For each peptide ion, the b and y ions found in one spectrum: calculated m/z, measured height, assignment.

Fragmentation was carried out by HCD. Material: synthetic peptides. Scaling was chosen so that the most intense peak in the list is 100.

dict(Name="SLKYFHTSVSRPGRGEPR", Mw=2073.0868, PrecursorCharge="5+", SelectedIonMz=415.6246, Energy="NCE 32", mz=[175.119,201.123,256.809,272.172,329.218,337.853,355.191,370.876,384.709,388.708,399.886,433.569,439.232,458.236,479.255,492.282,506.276,528.278,555.810,582.633,599.326,639.350,649.850,702.375,718.379], height=[44,14,1,100,2,1,14,6,23,2,29,87,4,7,60,7,5,61,7,63,14,8,25,3,8], ann=["y1","b2","y7(3+)","y2","b3","y9(3+)","b9(3+)","y10(3+)","y7(2+)","b6(2+)","y11(3+)","y12(3+)","b7(2+)","y4","y13(3+)","b4","y9(2+)","y14(3+)","y10(2+)","y15(3+)","y11(2+)","b5","y12(2+)","b12(2+)","y13(2+)"])

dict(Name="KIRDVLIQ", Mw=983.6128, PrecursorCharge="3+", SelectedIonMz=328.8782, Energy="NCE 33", mz=[147.076,199.647,242.186,257.161,260.160,306.695,363.237,398.287,419.779,513.314,612.383,725.467,838.551], height=[84,1,3,50,3,70,74,9,2,58,73,100,2], ann=["y1","b3(2+)","b2","b4(2+)","y2","b5(2+)","b6(2+)","b3","b7(2+)","b4","b5","b6","b7"])

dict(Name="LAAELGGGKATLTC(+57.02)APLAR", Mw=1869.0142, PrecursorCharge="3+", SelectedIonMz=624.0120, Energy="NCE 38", mz=[175.119,185.128,228.650,246.156,256.166,359.240,385.208,456.293,498.292,527.330,592.338,601.340,658.361,669.357,686.872,687.361,743.414,788.408,807.935,843.454,878.972,901.492,969.536,1002.540,1073.577,1201.672,1258.694,1315.715,1372.737,1485.821], height=[33,100,6,9,35,6,22,71,2,36,2,6,6,2,16,64,16,82,4,7,4,48,4,75,78,6,5,4,14,1], ann=["y1","b2","y4(2+)","y2","b3","y3","b4","y4","b5","y5","b13(2+)","y11(2+)","y13(2+)","b8","y14(2+)","y6","y15(2+)","y7","y16(2+)","y17(2+)","y18(2+)","y8","b11","y9","y10","y11","y12","y13","y14","y15"])

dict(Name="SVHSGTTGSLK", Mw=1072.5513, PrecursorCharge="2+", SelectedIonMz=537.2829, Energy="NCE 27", mz=[147.113,187.108,324.167,411.199,444.233,663.367,727.337,750.399,814.369,887.458], height=[28,4,13,5,100,14,3,42,4,17], ann=["y1","b2","b3","b4","y9(2+)","y7","b8","y8","b9","y9"])

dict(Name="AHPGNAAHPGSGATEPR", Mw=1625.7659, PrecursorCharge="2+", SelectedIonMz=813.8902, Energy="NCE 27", mz=[209.103,272.172,548.258,619.295,709.842,756.354,778.372,871.427,1008.486,1079.523,1264.603,1355.609,1418.677], height=[9,12,6,2,100,9,3,18,6,3,3,5,10], ann=["b2","y2","b6","b7","y15(2+)","b8","y16(2+)","y9","y10","y11","y13","b15","y15"])

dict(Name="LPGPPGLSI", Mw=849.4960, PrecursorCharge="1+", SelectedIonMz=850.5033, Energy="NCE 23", mz=[486.292,583.345,632.377,640.366,719.409,737.419], height=[10,35,31,100,12,35], ann=["y5","y6","b7","y7","b8","y8"])

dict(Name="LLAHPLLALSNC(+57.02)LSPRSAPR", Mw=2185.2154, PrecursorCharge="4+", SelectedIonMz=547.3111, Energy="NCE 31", mz=[175.119,227.175,266.666,272.172,298.213,323.208,342.201,343.209,348.519,379.750,385.717,386.533,415.268,415.544,430.241,435.271,442.259,453.238,471.810,515.326,522.274,532.324,579.296,584.658,622.812,630.344,645.408,652.363,654.023,679.354,691.718,714.872,758.492,771.414,827.956,829.529,876.483,942.614,1029.646], height=[2,5,1,1,1,2,3,1,1,3,7,1,4,1,1,6,9,2,1,1,17,4,35,3,100,3,11,1,3,32,7,24,10,9,2,25,22,3,1], ann=["y1","b2","b5(2+)","y2","b3","b6(2+)","y6(2+)","y3","y9(3+)","b7(2+)","y7(2+)","y10(3+)","b8(2+)","y11(3+)","y4","b4","y8(2+)","y12(3+)","b9(2+)","b10(2+)","y9(2+)","b5","y10(2+)","y16(3+)","y11(2+)","y17(3+)","b6","b12(2+)","y18(3+)","y12(2+)","y19(3+)","y13(2+)","b7","y14(2+)","y15(2+)","b8","y16(2+)","b9","b10"])

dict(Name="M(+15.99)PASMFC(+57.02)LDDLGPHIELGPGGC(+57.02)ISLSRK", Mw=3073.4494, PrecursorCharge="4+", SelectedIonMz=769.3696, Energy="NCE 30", mz=[147.113,245.095,316.133,390.246,403.165,432.242,460.753,503.330,534.205,537.790,566.301,590.362,631.012,681.273,703.446,812.435,860.962,863.477,889.473,920.498,977.520,1003.528,1061.042,1074.572,1117.583,1131.594,1197.599], height=[27,40,24,13,11,10,10,21,8,36,13,100,13,10,42,9,11,18,23,21,24,14,18,13,14,18,12], ann=["y1","b2","b3","y3","b4","y7(2+)","y8(2+)","y4","b5","y10(2+)","y11(2+)","y5","y18(3+)","b6","y6","y15(2+)","y16(2+)","y7","y17(2+)","y8","y9","y19(2+)","y20(2+)","y10","y21(2+)","y11","y22(2+)"])

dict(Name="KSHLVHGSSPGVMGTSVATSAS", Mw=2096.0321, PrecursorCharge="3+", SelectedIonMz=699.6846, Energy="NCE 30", mz=[106.050,177.087,264.119,283.176,351.706,365.167,436.204,466.277,467.249,535.272,544.286,565.346,593.820,622.304,659.340,687.851,702.405,738.375,781.891,831.425,866.944,917.467,933.490,960.983,984.976,1186.633], height=[23,36,11,12,7,9,6,6,19,5,25,9,100,10,69,34,21,43,90,68,80,20,22,11,8,13], ann=["y1","y2","y3","b5(2+)","b6(2+)","y4","y5","b4","b9(2+)","y6","b11(2+)","b5","b12(2+)","y7","b13(2+)","b14(2+)","b6","b15(2+)","b16(2+)","b17(2+)","b18(2+)","b19(2+)","b9","b20(2+)","y21(2+)","b12"])